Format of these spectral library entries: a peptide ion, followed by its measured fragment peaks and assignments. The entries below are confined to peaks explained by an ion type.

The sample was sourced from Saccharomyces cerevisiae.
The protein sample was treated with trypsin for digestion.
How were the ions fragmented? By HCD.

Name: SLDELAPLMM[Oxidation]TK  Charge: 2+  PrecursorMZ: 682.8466
102.056 <789> (imm(E))
104.053 <1345> (imm(M))
129.103 <2203> (y1-H2O+)
147.114 <1662> (y1+)
173.129 <10000> (a2+)
183.113 <475> (b2-H2O+)
201.124 <5072> (b2+)
248.164 <564> (y2+)
298.141 <634> (b3-H2O+)
316.152 <2540> (b3+)
358.164 <1694> (internal LDE)
395.198 <1394> (y3+)
445.194 <1232> (b4+)
526.238 <737> (y4+)
672.377 <3869> (y6-CH4SO+)
736.378 <5484> (y6+)
743.416 <1981> (y7-CH4SO+)
807.415 <3117> (y7+)
920.510 <685> (y8+)
Estimated probability: 95%

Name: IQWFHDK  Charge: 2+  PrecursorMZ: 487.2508
101.072 <2011> (imm(Q))
110.072 <9004> (imm(H))
120.081 <4103> (imm(F))
129.103 <8744> (y1-H2O+)
130.087 <3883> (y1-NH3+)
147.113 <6770> (y1+)
225.125 <2635> (b2-NH3+)
242.151 <4468> (b2+)
262.142 <3221> (y2+)
381.191 <1164> (y3-H2O+)
399.201 <9765> (y3+)
421.703 <2404> (y6-H2O++)
471.213 <2771> (internal WFH)
546.269 <4196> (y4+)
586.246 <1700> (internal WFHD)
732.349 <10000> (y5+)
842.403 <1535> (y6-H2O+)
843.384 <5241> (y6-NH3+)
860.412 <3057> (y6+)
Estimated probability: 99%

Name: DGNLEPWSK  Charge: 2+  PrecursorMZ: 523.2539
129.103 <7891> (y1-H2O+)
130.087 <1904> (y1-NH3+)
145.061 <1560> (a2+)
147.114 <3379> (y1+)
159.093 <665> (imm(W))
173.056 <2369> (b2+)
234.146 <3557> (y2+)
269.088 <1387> (b3-H2O+)
287.100 <3323> (b3+)
371.173 <1048> (internal PWS)
420.226 <1707> (y3+)
517.279 <10000> (y4+)
628.310 <2751> (y5-H2O+)
646.322 <1930> (y5+)
759.410 <1624> (y6+)
Estimated probability: 99%